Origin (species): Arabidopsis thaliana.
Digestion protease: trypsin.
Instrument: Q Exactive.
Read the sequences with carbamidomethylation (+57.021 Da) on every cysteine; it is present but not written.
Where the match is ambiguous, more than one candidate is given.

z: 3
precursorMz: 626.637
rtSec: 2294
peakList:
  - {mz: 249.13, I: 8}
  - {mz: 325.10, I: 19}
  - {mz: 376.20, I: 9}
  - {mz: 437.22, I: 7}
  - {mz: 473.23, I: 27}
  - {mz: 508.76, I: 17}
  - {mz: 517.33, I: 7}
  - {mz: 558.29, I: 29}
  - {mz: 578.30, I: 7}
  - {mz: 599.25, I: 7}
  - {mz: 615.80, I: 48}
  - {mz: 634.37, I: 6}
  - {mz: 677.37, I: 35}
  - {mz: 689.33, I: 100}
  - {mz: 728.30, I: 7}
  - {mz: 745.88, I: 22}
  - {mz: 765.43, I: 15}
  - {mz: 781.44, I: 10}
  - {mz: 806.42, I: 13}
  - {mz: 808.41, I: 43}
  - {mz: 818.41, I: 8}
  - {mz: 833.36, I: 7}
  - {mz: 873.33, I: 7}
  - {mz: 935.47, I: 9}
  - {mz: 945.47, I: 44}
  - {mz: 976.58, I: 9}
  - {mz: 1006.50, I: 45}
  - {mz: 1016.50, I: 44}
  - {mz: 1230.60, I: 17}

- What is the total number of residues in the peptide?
  Length: 17 residues.

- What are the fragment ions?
  y8(2+)	473.23
y9(2+)	508.76
y5	517.33
y10(2+)	558.29
y11(2+)	615.80
y6	677.37
y12(2+)	689.33
y13(2+)	745.88
y7	808.41
y8	945.47
y9	1016.50
y11	1230.60

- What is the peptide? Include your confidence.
  ENGSLFDVAHMCGLSLK, probability 0.99

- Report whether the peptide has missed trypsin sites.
  None present.

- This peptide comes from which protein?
  Aminomethyltransferase, mitochondrial (GDCST, O65396), residues 77 to 93; number of other genes with the same peptide: 1.

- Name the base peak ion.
  m/z: 689.33 | Ion: y12(2+) | Description: the last 12 residues (FDVAHMCGLSLK), charge 2+

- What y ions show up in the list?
  y5, y6, y7, y8, y9, y10, y11, y12 and y13.